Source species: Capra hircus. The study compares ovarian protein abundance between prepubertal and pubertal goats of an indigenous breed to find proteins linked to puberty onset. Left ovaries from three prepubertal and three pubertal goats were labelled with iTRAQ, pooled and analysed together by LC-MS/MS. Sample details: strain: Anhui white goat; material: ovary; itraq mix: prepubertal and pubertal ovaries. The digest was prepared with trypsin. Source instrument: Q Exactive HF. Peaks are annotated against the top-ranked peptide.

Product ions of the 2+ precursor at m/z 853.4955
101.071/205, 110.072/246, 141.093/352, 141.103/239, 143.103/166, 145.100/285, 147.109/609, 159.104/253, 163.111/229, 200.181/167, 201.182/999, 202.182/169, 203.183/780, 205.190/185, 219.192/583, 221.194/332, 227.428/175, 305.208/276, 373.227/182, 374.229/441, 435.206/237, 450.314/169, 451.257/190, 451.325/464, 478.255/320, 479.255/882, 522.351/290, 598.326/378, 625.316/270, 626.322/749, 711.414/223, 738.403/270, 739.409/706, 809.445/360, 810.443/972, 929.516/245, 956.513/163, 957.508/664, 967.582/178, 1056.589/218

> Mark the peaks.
{"imm(Q)": 101.071, "tag ion": 305.208, "a1": 451.257, "b1": 479.255, "y2": 522.351, "a2": 598.326, "b2": 626.322, "a3": 711.414, "b3": 739.409, "b4": 810.443, "a5": 929.516, "b5": 957.508, "y6": 967.582, "b6": 1056.589}

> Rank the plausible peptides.
[+304.2054]-C[+71.0371]FLAFVQAK[+304.2054], probability 0.90

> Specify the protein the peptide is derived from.
C-type lectin domain-containing protein (A0A8C2SHD6), residues 282 to 290 (other genes whose proteins hold it: 5).

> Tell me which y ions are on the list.
y2 and y6.